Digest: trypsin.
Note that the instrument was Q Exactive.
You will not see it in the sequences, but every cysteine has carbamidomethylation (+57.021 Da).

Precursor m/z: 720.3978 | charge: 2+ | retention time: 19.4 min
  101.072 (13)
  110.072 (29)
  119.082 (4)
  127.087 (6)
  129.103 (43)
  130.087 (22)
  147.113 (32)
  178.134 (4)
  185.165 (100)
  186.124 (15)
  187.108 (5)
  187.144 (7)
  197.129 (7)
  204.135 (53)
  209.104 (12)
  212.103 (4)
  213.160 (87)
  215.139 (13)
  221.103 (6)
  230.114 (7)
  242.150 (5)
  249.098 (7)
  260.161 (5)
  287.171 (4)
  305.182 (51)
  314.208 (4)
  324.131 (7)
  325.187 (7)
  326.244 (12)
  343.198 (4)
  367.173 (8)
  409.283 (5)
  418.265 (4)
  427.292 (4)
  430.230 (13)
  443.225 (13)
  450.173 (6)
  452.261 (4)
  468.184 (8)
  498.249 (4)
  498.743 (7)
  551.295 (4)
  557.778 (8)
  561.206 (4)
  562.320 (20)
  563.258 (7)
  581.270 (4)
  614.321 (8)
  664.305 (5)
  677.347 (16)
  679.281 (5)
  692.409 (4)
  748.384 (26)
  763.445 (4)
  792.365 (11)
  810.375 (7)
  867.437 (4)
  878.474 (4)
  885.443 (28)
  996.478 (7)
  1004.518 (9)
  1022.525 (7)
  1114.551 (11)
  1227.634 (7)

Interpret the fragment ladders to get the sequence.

Since the precursor at m/z 720.3978 has charge 2+, its neutral mass is 1438.781 Da.

The y series goes from the C-terminus, and its starting value is water plus a proton (19.018):
y1 147.113: +128.095 = K
y2 204.135: +57.022 = G
y3 305.182: +101.047 = T
y4 418.265: +113.083 = L/I
y6 562.320: +144.055 = a gap (could be G + S, in either order)
y7 677.347: +115.027 = D
y8 748.384: +71.037 = A
y9 885.443: +137.059 = H
y11 1114.551: +229.108 = a gap (could be Q + T, in either order)
y12 1227.634: +113.083 = L/I
From the last y ion up to MH+: 212.15 = a gap (could be L/I + V, in either order)

b ladder, read from the N-terminal end, beginning with a proton (1.007):
b2 213.160: +212.153 = a gap (could be L/I + V, in either order)
b3 326.244: +113.084 = L/I
b4 427.292: +101.048 = T
b6 692.409: +265.117 = a gap (could be H + Q, in either order)
b7 763.445: +71.036 = A
b8 878.474: +115.029 = D
b10 1022.525: +144.051 = a gap (could be G + S, in either order)

Given the precursor mass, the b ion at 427.292 and the y ion at 885.443 break bonds that are 128.06 apart: Q

Together the steps give {212.153}LTQHAD{144.051}LTGK, with each open stretch written as its mass. I and L are not distinguished.

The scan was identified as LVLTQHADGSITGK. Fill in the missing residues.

212.153 Da is LV, whose residues add up to 212.152.
144.051 Da is GS, whose residues add up to 144.053.
Peptide mass: 1438.778 Da (calculated).

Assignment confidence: 99%
Peak assignments:
* 147.113 = y1 +K
* 204.135 = y2 +G
* 305.182 = y3 +T
* 418.265 = y4 +I
* 562.320 = y6 +GS
* 677.347 = y7 +D
* 748.384 = y8 +A
* 885.443 = y9 +H
* 443.225 = y9^2
* 1114.551 = y11 +TQ
* 557.778 = y11^2
* 1227.634 = y12 +L
* 614.321 = y12^2
* 213.160 = b2 +LV
* 326.244 = b3 +L
* 427.292 = b4 +T
* 692.409 = b6 +QH
* 763.445 = b7 +A
* 878.474 = b8 +D
* 1022.525 = b10 +GS
* 129.103 = y1-H2O
* 130.087 = y1-NH3
* 186.124 = y2-H2O
* 187.108 = y2-NH3
* 287.171 = y3-H2O
* 867.437 = y9-H2O
* 996.478 = y10-NH3
* 498.249 = y10-H2O^2
* 498.743 = y10-NH3^2
* 409.283 = b4-H2O
* 1004.518 = b10-H2O
* 185.165 = a2
* 187.144 = int(LT-CO)
* 197.129 = int(LT-H2O)
* 209.104 = int(HA)
* 212.103 = int(TQ-H2O)
* 215.139 = int(LT)
* 230.114 = int(TQ)
* 314.208 = int(VLT)
* 324.131 = int(HAD)
* 325.187 = int(LTQ-H2O)
* 343.198 = int(LTQ)
* 367.173 = int(TQH)
* 101.072 = Imm-Q
* 110.072 = Imm-H